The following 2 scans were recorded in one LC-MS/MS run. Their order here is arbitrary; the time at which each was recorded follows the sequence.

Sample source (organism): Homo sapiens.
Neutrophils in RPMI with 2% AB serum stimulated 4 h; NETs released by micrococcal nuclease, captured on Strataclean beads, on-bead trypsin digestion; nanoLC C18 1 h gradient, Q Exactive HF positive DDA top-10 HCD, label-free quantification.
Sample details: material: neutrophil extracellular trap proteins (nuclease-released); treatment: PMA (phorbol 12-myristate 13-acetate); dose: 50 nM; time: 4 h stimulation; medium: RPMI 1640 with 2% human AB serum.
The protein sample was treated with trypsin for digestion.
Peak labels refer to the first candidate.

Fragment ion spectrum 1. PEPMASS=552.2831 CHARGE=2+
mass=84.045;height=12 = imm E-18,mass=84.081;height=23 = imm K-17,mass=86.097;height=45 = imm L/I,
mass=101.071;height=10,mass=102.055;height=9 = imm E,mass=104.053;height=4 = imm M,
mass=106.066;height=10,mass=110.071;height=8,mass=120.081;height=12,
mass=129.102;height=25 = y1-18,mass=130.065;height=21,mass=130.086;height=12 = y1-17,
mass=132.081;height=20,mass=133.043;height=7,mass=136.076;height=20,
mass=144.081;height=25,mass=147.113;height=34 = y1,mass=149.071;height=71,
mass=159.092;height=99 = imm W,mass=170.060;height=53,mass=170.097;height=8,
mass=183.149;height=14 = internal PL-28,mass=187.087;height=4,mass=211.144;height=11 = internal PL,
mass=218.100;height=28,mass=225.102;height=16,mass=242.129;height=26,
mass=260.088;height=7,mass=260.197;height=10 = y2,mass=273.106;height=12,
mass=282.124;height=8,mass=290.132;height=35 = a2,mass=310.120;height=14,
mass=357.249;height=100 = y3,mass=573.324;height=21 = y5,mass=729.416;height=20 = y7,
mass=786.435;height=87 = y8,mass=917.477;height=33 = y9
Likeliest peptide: WMGGVSEPLK [confident]
Recorded at 23.3 min

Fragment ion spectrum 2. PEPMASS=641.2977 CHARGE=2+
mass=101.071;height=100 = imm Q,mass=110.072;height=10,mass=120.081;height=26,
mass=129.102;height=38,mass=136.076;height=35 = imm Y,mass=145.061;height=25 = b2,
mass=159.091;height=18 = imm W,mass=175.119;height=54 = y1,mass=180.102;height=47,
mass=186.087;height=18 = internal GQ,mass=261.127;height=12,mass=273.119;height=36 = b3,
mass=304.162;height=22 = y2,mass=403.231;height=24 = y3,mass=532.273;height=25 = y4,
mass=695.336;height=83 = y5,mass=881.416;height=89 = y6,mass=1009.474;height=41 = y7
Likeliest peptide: SGQQWYEVER [confident]
Recorded at 22.0 min